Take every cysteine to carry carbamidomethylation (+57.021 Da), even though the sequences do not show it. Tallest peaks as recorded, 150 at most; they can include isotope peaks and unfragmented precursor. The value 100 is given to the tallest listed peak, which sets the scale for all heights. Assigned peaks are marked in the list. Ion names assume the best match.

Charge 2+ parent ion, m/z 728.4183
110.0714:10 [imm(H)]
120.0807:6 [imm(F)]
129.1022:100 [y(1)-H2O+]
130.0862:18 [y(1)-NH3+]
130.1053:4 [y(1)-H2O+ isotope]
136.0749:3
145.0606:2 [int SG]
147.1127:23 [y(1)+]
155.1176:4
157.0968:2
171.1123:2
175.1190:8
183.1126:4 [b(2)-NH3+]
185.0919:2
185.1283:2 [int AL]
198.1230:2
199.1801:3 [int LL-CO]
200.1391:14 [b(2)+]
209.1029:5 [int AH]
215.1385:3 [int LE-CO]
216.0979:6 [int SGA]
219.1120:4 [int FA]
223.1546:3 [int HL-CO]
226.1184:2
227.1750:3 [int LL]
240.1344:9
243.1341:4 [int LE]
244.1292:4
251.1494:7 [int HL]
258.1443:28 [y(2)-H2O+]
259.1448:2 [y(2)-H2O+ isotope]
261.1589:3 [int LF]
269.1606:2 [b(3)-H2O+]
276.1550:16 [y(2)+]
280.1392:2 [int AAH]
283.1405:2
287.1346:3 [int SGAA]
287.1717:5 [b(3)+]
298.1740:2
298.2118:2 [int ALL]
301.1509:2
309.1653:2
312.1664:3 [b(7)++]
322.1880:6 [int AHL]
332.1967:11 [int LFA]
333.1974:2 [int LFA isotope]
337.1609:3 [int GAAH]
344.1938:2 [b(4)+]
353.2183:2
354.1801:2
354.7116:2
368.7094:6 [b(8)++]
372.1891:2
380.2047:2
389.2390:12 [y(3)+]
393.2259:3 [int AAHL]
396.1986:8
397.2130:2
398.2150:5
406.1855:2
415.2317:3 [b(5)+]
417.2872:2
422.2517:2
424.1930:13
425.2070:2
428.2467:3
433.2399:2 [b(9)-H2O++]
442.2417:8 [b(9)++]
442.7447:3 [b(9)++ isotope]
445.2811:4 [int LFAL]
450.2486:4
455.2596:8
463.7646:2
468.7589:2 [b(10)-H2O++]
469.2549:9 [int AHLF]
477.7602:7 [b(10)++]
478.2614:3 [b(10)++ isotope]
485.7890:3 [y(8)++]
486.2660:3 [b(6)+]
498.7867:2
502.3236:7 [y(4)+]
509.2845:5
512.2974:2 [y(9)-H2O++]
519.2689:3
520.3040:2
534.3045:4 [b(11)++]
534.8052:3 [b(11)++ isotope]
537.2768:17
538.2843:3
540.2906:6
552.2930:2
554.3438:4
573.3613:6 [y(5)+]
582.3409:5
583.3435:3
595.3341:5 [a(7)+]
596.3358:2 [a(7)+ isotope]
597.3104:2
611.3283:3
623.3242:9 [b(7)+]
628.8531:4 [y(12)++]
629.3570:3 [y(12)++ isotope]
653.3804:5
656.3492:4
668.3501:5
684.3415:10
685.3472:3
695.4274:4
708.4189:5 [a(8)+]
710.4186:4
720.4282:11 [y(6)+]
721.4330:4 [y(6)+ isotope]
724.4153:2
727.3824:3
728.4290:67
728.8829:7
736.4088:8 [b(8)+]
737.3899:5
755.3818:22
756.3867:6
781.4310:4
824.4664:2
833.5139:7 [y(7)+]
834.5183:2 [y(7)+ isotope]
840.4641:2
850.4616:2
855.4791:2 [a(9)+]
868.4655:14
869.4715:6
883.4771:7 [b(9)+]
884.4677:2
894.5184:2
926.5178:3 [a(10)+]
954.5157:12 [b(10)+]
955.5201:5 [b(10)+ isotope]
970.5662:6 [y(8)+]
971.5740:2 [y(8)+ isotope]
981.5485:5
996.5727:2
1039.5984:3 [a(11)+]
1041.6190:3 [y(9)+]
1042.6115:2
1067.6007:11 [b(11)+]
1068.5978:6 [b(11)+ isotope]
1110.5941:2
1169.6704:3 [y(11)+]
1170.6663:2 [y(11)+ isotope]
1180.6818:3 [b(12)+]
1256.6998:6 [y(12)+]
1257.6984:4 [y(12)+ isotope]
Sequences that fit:
* AKSGAAHLFALLEK - firm
Chemical formula: C67H110N18O18
Calculated monoisotopic mass: 1454.8245 Da
Precursor mass error: -1.7 ppm
Precursor neutral mass: 1454.822 Da

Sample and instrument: Sample details: run type: standard. Fragmentation type: HCD. Source: synthetic peptides.